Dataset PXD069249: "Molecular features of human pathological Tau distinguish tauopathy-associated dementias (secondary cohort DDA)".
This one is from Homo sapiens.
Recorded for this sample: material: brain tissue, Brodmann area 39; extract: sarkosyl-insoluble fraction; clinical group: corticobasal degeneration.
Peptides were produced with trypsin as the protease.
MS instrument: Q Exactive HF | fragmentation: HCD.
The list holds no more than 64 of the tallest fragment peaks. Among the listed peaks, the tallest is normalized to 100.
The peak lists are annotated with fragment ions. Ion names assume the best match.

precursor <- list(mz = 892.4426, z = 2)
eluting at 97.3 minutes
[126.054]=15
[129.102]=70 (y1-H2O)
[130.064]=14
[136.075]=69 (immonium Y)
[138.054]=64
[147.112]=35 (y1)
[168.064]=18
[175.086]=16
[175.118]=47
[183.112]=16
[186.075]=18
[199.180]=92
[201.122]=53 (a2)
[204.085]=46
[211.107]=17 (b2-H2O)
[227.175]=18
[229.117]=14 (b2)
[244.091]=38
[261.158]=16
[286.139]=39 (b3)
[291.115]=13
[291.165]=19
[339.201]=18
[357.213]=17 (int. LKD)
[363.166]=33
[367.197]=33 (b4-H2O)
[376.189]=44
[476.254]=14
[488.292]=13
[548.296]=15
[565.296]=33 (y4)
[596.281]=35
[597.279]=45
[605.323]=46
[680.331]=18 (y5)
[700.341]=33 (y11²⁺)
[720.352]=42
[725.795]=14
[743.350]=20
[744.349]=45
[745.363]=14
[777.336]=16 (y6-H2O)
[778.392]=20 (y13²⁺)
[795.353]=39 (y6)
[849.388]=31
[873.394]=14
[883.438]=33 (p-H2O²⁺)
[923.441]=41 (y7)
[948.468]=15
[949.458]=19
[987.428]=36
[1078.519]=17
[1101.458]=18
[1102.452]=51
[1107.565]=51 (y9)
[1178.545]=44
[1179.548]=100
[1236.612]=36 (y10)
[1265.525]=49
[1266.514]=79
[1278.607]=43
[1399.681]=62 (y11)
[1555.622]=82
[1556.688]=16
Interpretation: EVGVYEALKDDSW(diox)LK (confidence 85%)
Modifications: dioxidation on W13
Chemical formula: C80H122N18O28
Monoisotopic mass: 1782.8676 Da
Cleavages seen: 10 of 14
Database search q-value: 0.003
Protein match: Malate dehydrogenase, cytoplasmic (MDH1, P40925)
Protein's organism: Homo sapiens
Order taken from the database: E1-V2, A7-L8, S12-L14